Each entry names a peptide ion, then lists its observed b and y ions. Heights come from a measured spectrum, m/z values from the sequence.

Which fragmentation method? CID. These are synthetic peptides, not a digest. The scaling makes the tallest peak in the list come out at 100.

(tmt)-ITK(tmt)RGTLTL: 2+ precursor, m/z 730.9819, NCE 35
-----
  343.254  12.0 <b1>
  444.302  3.0 <b2>
  479.334  29.0 <b4^2>
  507.845  7.0 <b5^2>
  509.335  3.0 <y7^2>
  558.369  22.0 <b6^2>
  559.858  9.0 <y8^2>
  614.911  47.0 <b7^2>
  660.404  7.0 <y6>
  665.435  100.0 <b8^2>
  801.560  5.0 <b3>
  957.661  1.0 <b4>
  1017.662  5.0 <y7>
  1115.730  1.0 <b6>
  1118.709  28.0 <y8>
  1228.814  1.0 <b7>
-----

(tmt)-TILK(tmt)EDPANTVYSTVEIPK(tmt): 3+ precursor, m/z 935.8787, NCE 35
-----
  331.218  2.3 <b1>
  358.231  2.3 <y4^2>
  376.276  34.9 <y1>
  444.302  4.7 <b2>
  457.826  4.7 <b4^2>
  458.289  4.7 <y6^2>
  473.328  67.4 <y2>
  522.347  2.3 <b5^2>
  557.386  4.7 <b3>
  579.860  100.0 <b6^2>
  586.413  16.3 <y3>
  628.387  4.7 <b7^2>
  663.905  4.7 <b8^2>
  683.395  4.7 <y10^2>
  715.455  44.2 <y4>
  720.927  7.0 <b9^2>
  740.416  2.3 <y11^2>
  771.451  23.3 <b10^2>
  775.935  2.3 <y12^2>
  814.524  18.6 <y5>
  820.985  30.2 <b11^2>
  824.461  2.3 <y13^2>
  881.975  9.3 <y14^2>
  902.516  37.2 <b12^2>
  914.644  20.9 <b4>
  915.571  20.9 <y6>
  946.032  7.0 <b13^2>
  946.496  7.0 <y15^2>
  996.556  18.6 <b14^2>
  1002.603  18.6 <y7>
  1043.687  4.7 <b5>
  1046.091  18.6 <b15^2>
  1110.612  72.1 <b16^2>
  1125.125  2.3 <y16^2>
  1158.714  20.9 <b6>
  1165.667  23.3 <y8>
  1167.154  53.5 <b17^2>
  1181.667  4.7 <y17^2>
  1215.680  11.6 <b18^2>
  1264.735  2.3 <y9>
  1326.803  7.0 <b8>
  1365.783  4.7 <y10>
  1440.846  2.3 <b9>
  1541.894  4.7 <b10>
  1640.962  9.3 <b11>
  1647.916  16.3 <y13>
-----

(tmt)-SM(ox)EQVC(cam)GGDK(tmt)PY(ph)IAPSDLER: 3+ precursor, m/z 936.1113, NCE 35
-----
  417.246  12.0 <y3>
  532.273  1.0 <y4>
  593.280  2.0 <b3>
  620.784  2.0 <y10^2>
  716.357  10.0 <y6>
  721.339  2.0 <b4>
  783.886  56.0 <b10^2>
  787.394  5.0 <y7>
  799.413  100.0 <y11^2>
  820.407  3.0 <b5>
  856.927  3.0 <y12^2>
  885.437  3.0 <y13^2>
  900.479  4.0 <y8>
  913.948  3.0 <y14^2>
  980.438  2.0 <b6>
  993.963  3.0 <y15^2>
  1010.470  5.0 <b13^2>
  1037.459  3.0 <b7>
  1043.498  1.0 <y16^2>
  1045.988  10.0 <b14^2>
  1094.481  2.0 <b8>
  1143.508  2.0 <y9>
  1195.544  18.0 <b17^2>
  1209.508  34.0 <b9>
  1240.561  34.0 <y10>
  1245.566  2.0 <y19^2>
  1316.607  7.0 <b19^2>
  1566.766  2.0 <b10>
-----

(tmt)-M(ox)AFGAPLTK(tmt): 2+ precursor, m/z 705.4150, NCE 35
-----
  344.234  1.0 <y4^2>
  376.276  22.0 <y1>
  377.206  22.0 <b1>
  448.243  13.0 <b2>
  477.323  26.0 <y2>
  590.407  3.0 <y3>
  595.311  28.0 <b3>
  652.333  15.0 <b4>
  687.460  100.0 <y4>
  723.370  43.0 <b5>
  758.497  10.0 <y5>
  815.519  44.0 <y6>
  933.507  7.0 <b7>
  962.587  25.0 <y7>
  1033.624  28.0 <y8>
  1034.554  20.0 <b8>
-----